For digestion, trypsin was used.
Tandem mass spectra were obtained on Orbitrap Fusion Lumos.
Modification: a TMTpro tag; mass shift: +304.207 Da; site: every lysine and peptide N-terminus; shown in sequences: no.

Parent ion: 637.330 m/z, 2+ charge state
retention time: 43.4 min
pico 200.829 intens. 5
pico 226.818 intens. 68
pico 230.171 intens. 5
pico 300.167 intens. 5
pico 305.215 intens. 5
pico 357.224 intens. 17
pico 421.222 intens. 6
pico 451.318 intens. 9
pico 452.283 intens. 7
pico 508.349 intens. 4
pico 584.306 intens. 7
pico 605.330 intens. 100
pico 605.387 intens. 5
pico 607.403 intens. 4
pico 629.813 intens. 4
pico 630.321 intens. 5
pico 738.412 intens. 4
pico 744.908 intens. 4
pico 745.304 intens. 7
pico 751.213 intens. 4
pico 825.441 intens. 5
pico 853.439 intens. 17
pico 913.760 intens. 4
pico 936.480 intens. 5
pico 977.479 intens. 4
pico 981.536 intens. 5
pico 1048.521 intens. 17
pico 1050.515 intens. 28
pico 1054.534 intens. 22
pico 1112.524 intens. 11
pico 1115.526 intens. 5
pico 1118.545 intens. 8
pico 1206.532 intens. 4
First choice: FQASDM(ox)VR (confidence 90%)
PTMs: oxidation on M6; Elemental formula: C48[13C]7H89N13[15N]2O17S; Calculated monoisotopic mass: 1272.6457 Da; Share of listed intensity explained: 42%; Bonds covered: 3 of 7; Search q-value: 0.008; Measured neutral mass: 1272.645 Da; Residues the ladder does not order: Q2-S4, M6-R8
Assignments:
pico 200.829 intens. 5 [?]
pico 226.818 intens. 68 [?]
pico 230.171 intens. 5 [?]
pico 300.167 intens. 5 [?]
pico 305.215 intens. 5 [cleaved tag]
pico 357.224 intens. 17 [y3-CH4SO]
pico 421.222 intens. 6 [y3]
pico 451.318 intens. 9 [?]
pico 452.283 intens. 7 [b1]
pico 508.349 intens. 4 [?]
pico 584.306 intens. 7 [?]
pico 605.330 intens. 100 [prec-CH4SO 2+]
pico 605.387 intens. 5 [?]
pico 607.403 intens. 4 [?]
pico 629.813 intens. 4 [?]
pico 630.321 intens. 5 [y6-CH4SO]
pico 738.412 intens. 4 [b4]
pico 744.908 intens. 4 [?]
pico 745.304 intens. 7 [?]
pico 751.213 intens. 4 [?]
pico 825.441 intens. 5 [a5]
pico 853.439 intens. 17 [b5]
pico 913.760 intens. 4 [?]
pico 936.480 intens. 5 [b6-CH4SO]
pico 977.479 intens. 4 [?]
pico 981.536 intens. 5 [?]
pico 1048.521 intens. 17 [?]
pico 1050.515 intens. 28 [?]
pico 1054.534 intens. 22 [?]
pico 1112.524 intens. 11 [?]
pico 1115.526 intens. 5 [?]
pico 1118.545 intens. 8 [?]
pico 1206.532 intens. 4 [?]